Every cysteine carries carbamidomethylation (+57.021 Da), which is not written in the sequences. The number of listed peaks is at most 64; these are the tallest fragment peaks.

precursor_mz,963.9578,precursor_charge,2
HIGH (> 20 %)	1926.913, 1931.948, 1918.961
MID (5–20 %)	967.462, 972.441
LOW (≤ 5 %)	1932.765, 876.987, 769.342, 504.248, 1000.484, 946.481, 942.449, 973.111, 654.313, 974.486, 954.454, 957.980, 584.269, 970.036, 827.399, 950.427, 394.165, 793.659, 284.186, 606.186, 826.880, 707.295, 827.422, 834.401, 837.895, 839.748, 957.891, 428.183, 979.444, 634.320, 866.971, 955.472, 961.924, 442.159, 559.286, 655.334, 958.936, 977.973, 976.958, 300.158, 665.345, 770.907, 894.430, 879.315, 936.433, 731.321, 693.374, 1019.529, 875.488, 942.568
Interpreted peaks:
y4	504.25
y15^2+	827.40
b7	769.34
prec	1926.91
Proposed peptides:
* SWGPFGHTPVQQTPEMK - tentative, 60%
Measured neutral mass: 1925.901 Da

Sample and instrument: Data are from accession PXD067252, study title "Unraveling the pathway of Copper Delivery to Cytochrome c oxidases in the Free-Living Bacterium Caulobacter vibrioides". Organism: Caulobacter vibrioides NA1000. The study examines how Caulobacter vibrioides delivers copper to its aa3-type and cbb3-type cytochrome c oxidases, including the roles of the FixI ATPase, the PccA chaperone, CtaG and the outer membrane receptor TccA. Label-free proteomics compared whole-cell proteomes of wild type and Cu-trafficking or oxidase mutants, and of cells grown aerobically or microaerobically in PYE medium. Conditions of this sample: strain: NA1000; material: whole cells. Enzyme used for proteolysis: trypsin. Acquired on timsTOF Pro.